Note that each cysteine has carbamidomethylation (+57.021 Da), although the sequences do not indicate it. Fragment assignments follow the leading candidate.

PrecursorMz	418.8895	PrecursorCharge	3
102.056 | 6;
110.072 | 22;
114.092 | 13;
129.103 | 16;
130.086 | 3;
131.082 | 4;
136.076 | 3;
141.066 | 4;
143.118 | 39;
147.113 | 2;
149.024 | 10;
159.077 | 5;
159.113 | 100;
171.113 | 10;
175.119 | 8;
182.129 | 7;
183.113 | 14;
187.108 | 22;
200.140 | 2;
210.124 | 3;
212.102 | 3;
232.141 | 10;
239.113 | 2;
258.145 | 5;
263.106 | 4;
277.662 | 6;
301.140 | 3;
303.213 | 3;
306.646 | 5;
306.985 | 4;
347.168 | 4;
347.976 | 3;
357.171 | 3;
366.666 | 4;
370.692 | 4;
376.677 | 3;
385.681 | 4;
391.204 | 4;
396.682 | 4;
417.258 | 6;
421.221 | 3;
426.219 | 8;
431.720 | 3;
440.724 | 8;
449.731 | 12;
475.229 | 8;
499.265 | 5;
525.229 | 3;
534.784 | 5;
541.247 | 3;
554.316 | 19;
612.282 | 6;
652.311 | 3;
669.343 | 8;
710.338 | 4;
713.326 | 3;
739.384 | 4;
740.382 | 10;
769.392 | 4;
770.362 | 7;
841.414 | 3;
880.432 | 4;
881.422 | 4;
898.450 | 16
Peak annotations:
110.072: imm(H)
129.103: y1-18
130.086: y1-17
131.082: int GT-28
141.066: int GT-18
143.118: int VA-28
147.113: y1
159.077: int GT
159.113: a2
171.113: int VA
187.108: b2
258.145: b3
277.662: y4(2+)
303.213: y2
370.692: y6(2+)
417.258: y3
421.221: y7(2+)
440.724: y8-18(2+)
449.731: y8(2+)
499.265: y9(2+)
534.784: y10(2+)
554.316: y4
652.311: y5-17
669.343: y5
740.382: y6
880.432: y8-18
881.422: y8-17
898.450: y8
Match: SVAVGTADHNRK
Certainty: 0.99
Theoretical neutral mass: 1253.6476 Da
Precursor error: -0.8 ppm
Explained intensity: 66%
Bonds covered: 10 of 11
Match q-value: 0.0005
Neutral mass: 1253.647 Da
Termini: one end was not made by the enzyme

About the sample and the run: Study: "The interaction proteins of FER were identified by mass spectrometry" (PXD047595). The sample was sourced from Arabidopsis thaliana. Sample conditions: genotype: FER-GFP transgenic; treatment: FER-GFP pull-down. The protease here was trypsin. Mass spectrometer: Q Exactive Plus. Fragmentation method: HCD.